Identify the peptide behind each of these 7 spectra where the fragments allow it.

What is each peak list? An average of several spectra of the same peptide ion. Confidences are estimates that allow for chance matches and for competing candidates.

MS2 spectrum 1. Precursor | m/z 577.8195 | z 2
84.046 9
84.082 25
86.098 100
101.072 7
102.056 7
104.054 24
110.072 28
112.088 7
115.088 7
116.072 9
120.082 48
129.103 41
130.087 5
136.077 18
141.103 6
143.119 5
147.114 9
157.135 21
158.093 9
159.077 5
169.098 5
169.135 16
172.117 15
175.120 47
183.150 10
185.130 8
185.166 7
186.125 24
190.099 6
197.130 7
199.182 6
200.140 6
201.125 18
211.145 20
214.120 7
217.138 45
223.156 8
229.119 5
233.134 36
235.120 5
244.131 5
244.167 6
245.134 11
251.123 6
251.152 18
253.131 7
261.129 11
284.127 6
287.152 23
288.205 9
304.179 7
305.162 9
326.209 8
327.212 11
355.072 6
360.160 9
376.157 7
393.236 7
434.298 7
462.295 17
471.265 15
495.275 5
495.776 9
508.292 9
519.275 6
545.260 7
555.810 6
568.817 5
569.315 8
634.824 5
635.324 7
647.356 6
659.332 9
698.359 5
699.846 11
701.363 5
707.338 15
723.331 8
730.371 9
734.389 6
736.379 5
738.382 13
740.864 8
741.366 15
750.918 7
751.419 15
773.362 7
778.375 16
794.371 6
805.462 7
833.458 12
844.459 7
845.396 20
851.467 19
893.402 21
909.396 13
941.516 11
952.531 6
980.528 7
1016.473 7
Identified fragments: 175.120 y1 +R; 508.292 y4 +SVF; 738.382 y6 +TE; 851.467 y7 +I; 304.179 b2 +FR; 647.356 b5 +ITE; 734.389 b6 +S; 833.458 b7 +V; 980.528 b8 +F; 158.093 y1-NH3; 305.162 y2-NH3; 495.776 y8-NH3 2+; 287.152 b2-NH3; 805.462 a7; 952.531 a8; 568.817 p-H2O 2+; 569.315 p-NH3 2+; 84.046 Imm-E-H2O; 86.098 Imm-L/I; 102.056 Imm-E; 112.088 Imm-R-NH3; 120.082 Imm-F
Best candidate: FRITESVFR
Estimated probability: 0.99
Also possible: none found
Matched intensity: 29%

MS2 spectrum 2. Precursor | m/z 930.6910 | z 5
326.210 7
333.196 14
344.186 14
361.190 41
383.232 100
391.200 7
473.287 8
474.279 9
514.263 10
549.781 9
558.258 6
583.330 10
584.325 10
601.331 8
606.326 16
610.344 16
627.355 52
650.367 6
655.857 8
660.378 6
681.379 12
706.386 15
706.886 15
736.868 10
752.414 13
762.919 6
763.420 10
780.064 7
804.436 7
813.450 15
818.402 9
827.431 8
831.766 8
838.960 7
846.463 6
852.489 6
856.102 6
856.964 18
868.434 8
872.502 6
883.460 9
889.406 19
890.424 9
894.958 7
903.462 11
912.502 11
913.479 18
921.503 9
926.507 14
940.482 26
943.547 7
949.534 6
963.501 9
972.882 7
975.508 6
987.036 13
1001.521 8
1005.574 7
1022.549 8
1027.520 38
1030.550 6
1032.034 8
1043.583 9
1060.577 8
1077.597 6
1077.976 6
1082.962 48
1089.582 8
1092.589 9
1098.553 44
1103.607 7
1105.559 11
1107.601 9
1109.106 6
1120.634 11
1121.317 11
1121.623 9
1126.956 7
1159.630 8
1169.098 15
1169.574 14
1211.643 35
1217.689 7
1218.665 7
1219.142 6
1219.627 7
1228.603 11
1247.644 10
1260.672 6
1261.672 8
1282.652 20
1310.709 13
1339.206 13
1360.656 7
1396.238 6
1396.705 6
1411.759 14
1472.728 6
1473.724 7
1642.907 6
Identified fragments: 473.287 y5; 610.344 y6 +H; 681.379 y7 +A; 752.414 y8 +A; 883.460 y9 +M; 940.482 y10 +G; 1027.520 y11 +S; 514.263 y11 2+; 1098.553 y12 +A; 549.781 y12 2+; 1211.643 y13 +L; 606.326 y13 2+; 1310.709 y14 +V; 655.857 y14 2+; 1411.759 y15 +T; 706.386 y15 2+; 762.919 y16 2+ +I; 813.450 y17 2+ +T; 856.964 y18 2+ +S; 987.036 y20 2+ +IF; 1043.583 y21 2+ +L; 1107.601 y23 2+ +GA; 1005.574 y31 3+; 391.200 b3 +FKD; 889.406 b8; 558.258 b10 2+ +PE; 1228.603 b11 +I; 1472.728 b13 +ML; 736.868 b13 2+; 818.402 b14 2+ +Y; 903.462 b16 2+ +VA; 1169.098 b21 2+; 831.766 b23 3+ +VG; 1282.652 b24 2+ +A; 1339.206 b25 2+ +L; 804.436 y17-H2O 2+; 921.503 y19-H2O 2+; 894.958 b16-NH3 2+; 1022.549 b19-H2O 2+; 584.325 int(PEIML); 706.886 y15 2+ M+1; 763.420 y16 2+ M+1; 890.424 b8 M+1; 1473.724 b13 M+1
Best candidate: FKDPDASQPEIMLYVAGKAFQVGALIFSTITVLASGMAAHAGVAR
Estimated probability: 0.99
Also possible: none found
Matched intensity: 47%

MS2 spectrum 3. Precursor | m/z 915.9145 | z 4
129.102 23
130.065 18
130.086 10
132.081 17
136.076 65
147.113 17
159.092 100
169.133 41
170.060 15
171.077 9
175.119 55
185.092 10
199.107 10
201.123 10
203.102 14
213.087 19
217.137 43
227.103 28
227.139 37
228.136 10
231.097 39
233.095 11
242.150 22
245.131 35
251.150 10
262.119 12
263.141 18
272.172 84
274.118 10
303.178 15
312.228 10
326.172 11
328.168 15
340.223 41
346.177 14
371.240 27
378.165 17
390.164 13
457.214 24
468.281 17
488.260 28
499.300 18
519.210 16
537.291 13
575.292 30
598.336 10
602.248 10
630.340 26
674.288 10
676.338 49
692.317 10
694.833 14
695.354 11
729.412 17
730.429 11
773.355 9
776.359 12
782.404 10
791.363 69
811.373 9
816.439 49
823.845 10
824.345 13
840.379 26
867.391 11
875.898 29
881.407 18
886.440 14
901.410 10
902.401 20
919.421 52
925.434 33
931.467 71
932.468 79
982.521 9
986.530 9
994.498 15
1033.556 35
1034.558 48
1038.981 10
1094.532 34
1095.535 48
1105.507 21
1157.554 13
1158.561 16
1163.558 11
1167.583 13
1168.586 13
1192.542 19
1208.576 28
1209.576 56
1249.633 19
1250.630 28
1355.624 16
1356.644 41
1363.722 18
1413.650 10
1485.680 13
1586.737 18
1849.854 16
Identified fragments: 175.119 y1 +R; 303.178 y2 +Q; 488.260 y4 +GQ; 575.292 y5 +S; 676.338 y6 +T; 791.363 y7 +D; 919.421 y8 +Q; 1105.507 y9 +W; 1192.542 y10 +S; 231.097 b2 +ET; 886.440 b7; 1413.650 b12; 840.379 b14 2+ +HE; 875.898 b15 2+ +A; 1849.854 b16 +V; 925.434 b16 2+; 773.355 y7-H2O; 901.410 y8-H2O; 902.401 y8-NH3; 213.087 b2-H2O; 326.172 b3-H2O; 203.102 a2; 390.164 int(PEY); 519.210 int(PEYE); 136.076 Imm-Y; 159.092 Imm-W
Best candidate: ETLLEHYSPDEVHEAVPEYETSWQDTSGQQR
Estimated probability: 0.99
Also possible: none found
Matched intensity: 33%

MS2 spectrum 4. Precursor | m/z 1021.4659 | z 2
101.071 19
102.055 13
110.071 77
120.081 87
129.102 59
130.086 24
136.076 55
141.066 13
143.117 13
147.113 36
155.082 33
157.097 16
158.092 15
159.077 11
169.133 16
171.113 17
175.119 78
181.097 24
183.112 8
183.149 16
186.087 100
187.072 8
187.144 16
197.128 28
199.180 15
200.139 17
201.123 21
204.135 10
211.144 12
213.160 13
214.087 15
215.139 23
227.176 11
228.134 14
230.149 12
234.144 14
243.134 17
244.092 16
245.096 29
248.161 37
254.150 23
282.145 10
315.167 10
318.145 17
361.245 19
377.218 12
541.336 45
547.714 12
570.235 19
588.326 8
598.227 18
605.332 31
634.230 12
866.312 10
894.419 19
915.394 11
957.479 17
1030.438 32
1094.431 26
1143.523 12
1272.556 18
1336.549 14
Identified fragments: 147.113 y1 +K; 248.161 y2 +T; 361.245 y3 +L; 605.332 y5 +PM(ox); 866.312 b7; 1094.431 b9 +LD; 547.714 b9 2+; 1336.549 b11 +IE; 129.102 y1-H2O; 130.086 y1-NH3; 230.149 y2-H2O; 541.336 y5-CH4SO; 598.227 b5-CH4SO; 915.394 b8-CH4SO; 1030.438 b9-CH4SO; 1143.523 b10-CH4SO; 1272.556 b11-CH4SO; 102.055 Imm-E; 110.071 Imm-H; 120.081 Imm-F
Best candidate: FM(ox)DDHGFLDIETPM(ox)LTK
Estimated probability: 0.90
Also possible: none found
Matched intensity: 41%

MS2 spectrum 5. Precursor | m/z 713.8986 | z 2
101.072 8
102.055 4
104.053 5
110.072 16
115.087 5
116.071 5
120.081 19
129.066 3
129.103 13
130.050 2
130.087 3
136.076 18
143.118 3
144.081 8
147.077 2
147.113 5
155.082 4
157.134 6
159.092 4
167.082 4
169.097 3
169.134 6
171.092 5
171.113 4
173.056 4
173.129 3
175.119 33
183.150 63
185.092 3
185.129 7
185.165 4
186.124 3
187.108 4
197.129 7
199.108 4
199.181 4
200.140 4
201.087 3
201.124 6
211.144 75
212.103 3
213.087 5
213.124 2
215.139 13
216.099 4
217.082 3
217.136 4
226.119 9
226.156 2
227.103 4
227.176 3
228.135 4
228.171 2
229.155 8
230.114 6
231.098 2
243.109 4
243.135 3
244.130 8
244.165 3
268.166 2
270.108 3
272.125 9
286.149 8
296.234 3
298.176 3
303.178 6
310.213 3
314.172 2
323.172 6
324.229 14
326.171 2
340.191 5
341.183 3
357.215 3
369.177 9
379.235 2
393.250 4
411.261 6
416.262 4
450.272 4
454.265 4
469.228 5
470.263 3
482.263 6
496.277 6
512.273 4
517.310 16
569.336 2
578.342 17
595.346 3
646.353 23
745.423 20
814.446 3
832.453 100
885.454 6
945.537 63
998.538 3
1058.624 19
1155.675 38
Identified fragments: 175.119 y1 +R; 303.178 y2 +Q; 416.262 y3 +L; 517.310 y4 +T; 646.353 y5 +E; 745.423 y6 +V; 832.453 y7 +S; 945.537 y8 +I; 1058.624 y9 +L; 1155.675 y10 +P; 578.342 y10 2+; 173.056 b2 +GD; 272.125 b3 +V; 369.177 b4 +P; 482.263 b5 +L; 595.346 b6 +I; 286.149 y2-NH3; 814.446 y7-H2O; 569.336 y10-H2O 2+; 244.130 a3; 341.183 a4; 454.265 a5; 169.097 int(SV-H2O); 169.134 int(VP-CO); 173.129 int(IS-CO); 183.150 int(PL-CO); 187.108 int(SV); 197.129 int(VP); 199.181 int(LI-CO); 201.124 int(IS); 211.144 int(PL); 213.087 int(ET-H2O); 215.139 int(TL); 227.176 int(LI); 231.098 int(ET); 310.213 int(VPL); 324.229 int(PLI); 411.261 int(PLIS); 101.072 Imm-Q; 102.055 Imm-E
Best candidate: GDVPLISVETLQR
Estimated probability: 0.99
Also possible: none found
Matched intensity: 69%

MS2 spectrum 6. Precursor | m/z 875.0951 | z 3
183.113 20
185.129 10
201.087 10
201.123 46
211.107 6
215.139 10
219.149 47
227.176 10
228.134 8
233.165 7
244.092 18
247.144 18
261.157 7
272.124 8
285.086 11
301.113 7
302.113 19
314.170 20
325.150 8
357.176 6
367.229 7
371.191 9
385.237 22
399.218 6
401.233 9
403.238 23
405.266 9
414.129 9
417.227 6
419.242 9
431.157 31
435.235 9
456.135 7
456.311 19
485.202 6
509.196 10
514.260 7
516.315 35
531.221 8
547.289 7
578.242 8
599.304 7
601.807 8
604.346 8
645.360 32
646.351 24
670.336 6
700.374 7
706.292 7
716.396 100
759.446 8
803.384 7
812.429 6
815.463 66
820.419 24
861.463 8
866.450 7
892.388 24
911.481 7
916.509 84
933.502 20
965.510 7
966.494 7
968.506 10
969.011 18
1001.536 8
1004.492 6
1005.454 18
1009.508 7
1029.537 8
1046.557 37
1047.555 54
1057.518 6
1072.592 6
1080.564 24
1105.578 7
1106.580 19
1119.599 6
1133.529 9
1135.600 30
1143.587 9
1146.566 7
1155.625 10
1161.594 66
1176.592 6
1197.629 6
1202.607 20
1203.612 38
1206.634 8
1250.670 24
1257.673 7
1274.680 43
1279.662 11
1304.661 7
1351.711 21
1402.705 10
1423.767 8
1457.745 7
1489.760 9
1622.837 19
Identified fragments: 403.238 y3 +VER; 516.315 y4 +I; 645.360 y5 +E; 716.396 y6 +A; 815.463 y7 +V; 916.509 y8 +T; 1047.555 y9 +M; 1161.594 y10 +N; 1274.680 y11 +L; 1402.705 y12 +Q; 1489.760 y13 +S; 866.450 y15 2+ +LQ(deam); 247.144 b2 +FV; 578.242 b5 +DTD; 706.292 b6 +Q; 892.388 b7 +W; 1005.454 b8 +L; 314.170 y5-H2O 2+; 1029.537 y9-H2O; 1143.587 y10-H2O; 1257.673 y11-NH3; 219.149 a2; 183.113 int(TV-H2O); 201.087 int(AE); 201.123 int(TV); 228.134 int(LN); 244.092 int(DQ); 531.221 int(TDQW)
Best candidate: FVDTDQWLQ(deam)SQLNMTVAEIVER
Estimated probability: 0.65
Also possible: FVDTDQWLQSQ(deam)LNMTVAEIVER (confidence 0.30)
The peaks do not settle the modification site.

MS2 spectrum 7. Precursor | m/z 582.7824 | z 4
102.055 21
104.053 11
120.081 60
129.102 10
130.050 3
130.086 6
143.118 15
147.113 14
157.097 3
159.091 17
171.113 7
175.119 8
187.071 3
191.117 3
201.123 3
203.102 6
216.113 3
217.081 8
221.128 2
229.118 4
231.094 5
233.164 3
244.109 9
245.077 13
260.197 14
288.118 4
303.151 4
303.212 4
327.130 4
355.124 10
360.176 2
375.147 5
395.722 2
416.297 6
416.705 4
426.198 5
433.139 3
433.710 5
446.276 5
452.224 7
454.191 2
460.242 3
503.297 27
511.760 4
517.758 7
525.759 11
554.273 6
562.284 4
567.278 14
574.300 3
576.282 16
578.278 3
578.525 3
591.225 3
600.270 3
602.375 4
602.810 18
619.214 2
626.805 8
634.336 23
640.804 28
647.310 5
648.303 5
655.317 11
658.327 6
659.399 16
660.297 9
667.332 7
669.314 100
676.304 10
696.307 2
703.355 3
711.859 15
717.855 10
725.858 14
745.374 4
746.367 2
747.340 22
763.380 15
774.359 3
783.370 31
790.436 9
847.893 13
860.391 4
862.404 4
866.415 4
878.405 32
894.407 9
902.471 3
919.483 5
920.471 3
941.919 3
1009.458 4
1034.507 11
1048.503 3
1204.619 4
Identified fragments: 147.113 y1 +K; 260.197 y2 +L; 446.276 y3 +W; 503.297 y4 +G; 634.336 y5 +M; 763.380 y6 +E; 878.405 y7 +D; 1048.503 y9 +GL; 703.355 b5; 416.705 b6 2+ +E; 452.224 b7 2+ +A; 525.759 b8 2+ +F; 576.282 b9 2+ +T; 640.804 b10 2+ +E; 669.314 b11 2+ +G; 725.858 b12 2+ +L; 783.370 b13 2+ +D; 847.893 b14 2+ +E; 941.919 b16 2+ +MG; 129.102 y1-H2O; 130.086 y1-NH3; 745.374 y6-H2O; 860.391 y7-H2O; 567.278 b9-H2O 2+; 774.359 b13-H2O 2+; 578.278 p-H2O 4+; 578.525 p-NH3 4+; 143.118 int(GL-CO); 171.113 int(GL); 187.071 int(EG); 201.123 int(LD-CO); 203.102 int(TE-CO); 216.113 int(GW-CO); 217.081 int(DE-CO); 229.118 int(LD); 231.094 int(TE); 244.109 int(GW); 245.077 int(DE); 288.118 int(TEG); 375.147 int(MGW); 433.139 int(DEMG); 102.055 Imm-E; 104.053 Imm-M; 120.081 Imm-F; 159.091 Imm-W; 746.367 y6-H2O M+1
Best candidate: RFNREEAFTEGLDEMGWLK
Estimated probability: 0.90
Also possible: none found
Matched intensity: 66%

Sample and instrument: Taxon: Escherichia coli. Fragmentation by HCD.